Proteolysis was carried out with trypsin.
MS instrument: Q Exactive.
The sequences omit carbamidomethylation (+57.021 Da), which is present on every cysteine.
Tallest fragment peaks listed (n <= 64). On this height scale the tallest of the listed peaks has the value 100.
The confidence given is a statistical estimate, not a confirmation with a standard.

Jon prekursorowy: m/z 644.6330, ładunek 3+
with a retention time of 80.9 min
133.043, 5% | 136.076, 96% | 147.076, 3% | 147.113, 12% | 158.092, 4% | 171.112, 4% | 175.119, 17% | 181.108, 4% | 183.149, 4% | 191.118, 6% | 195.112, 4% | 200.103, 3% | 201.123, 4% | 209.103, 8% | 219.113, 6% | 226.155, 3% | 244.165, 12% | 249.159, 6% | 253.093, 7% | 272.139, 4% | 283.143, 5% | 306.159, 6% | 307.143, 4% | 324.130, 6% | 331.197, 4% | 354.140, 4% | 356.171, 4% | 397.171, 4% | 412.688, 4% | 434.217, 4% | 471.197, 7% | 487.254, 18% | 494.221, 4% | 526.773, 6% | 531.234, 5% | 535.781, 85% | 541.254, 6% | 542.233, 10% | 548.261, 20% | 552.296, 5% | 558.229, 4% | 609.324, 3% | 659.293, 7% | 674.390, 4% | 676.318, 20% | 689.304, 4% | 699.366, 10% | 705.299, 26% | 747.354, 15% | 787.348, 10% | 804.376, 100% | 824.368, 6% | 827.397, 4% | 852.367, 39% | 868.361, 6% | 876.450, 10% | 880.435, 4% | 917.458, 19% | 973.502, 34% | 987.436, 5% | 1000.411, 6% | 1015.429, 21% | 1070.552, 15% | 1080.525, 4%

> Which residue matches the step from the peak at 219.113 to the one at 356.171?
The gap amounts to 137.058; the matching residue is histidine (H) at residue mass 137.059.

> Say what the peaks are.
136.076 Y immonium, 158.092 y1-NH3, 171.112 int LG, 175.119 y1, 181.108 int AH-CO, 191.118 a2, 200.103 int AQ, 209.103 int AH, 219.113 b2, 253.093 int HD, 306.159 y2, 324.130 int AHD, 356.171 b3, 434.217 y3, 471.197 b4, 531.234 y4-NH3, 542.233 b5, 548.261 y4, 659.293 y5-NH3, 676.318 y5, 705.299 b6, 747.354 y6, 787.348 y7-NH3, 804.376 y7, 824.368 a7, 852.367 b7, 917.458 y8, 987.436 a8, 1015.429 b8, 1080.525 y9

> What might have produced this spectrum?
1) FAHDAYFYLGAQNQMR (secure, 99%)
Probable co-eluting peptide: FAPPSDVLMSPK [z=2] - 147.113 y1, 244.165 y2, 331.197 y3, 674.390 y6, 876.450 y8, 973.502 y9, 1070.552 y10